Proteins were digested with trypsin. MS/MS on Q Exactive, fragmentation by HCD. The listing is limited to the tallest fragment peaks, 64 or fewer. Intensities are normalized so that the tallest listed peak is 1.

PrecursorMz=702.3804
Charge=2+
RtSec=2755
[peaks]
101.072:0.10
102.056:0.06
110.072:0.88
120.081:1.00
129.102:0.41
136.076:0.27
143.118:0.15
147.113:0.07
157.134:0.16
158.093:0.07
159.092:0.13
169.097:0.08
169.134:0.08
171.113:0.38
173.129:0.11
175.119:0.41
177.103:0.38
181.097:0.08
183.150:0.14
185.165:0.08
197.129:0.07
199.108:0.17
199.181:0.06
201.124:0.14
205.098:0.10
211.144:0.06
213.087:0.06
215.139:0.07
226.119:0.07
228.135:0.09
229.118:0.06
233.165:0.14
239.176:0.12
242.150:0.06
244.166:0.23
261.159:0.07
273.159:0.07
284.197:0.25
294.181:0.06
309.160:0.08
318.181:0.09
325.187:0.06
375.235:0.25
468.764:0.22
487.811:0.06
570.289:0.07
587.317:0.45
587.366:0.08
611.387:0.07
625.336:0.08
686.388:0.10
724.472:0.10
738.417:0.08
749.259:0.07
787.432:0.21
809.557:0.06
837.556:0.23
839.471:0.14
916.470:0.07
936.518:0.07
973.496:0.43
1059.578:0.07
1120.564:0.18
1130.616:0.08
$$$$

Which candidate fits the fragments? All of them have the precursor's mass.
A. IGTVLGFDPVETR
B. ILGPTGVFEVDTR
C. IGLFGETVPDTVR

IGLFGETVPDTVR, candidate C. How many b and y ions match? 2 for A, 3 for B and 10 for C.

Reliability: very high
Peak assignments: immonium F at 120.081, y(5) at 587.317, y(9) at 973.496, y(1) at 175.119, b(2) at 171.113, y(3) at 375.235, b(3) at 284.197, y(7) at 787.432, y(10) at 1120.564, a(2) at 143.118, y(6) at 686.388, internal-GLF at 318.181, y(5)-NH3 at 570.289, y(8) at 916.470, y(1)-NH3 at 158.093, immonium E at 102.056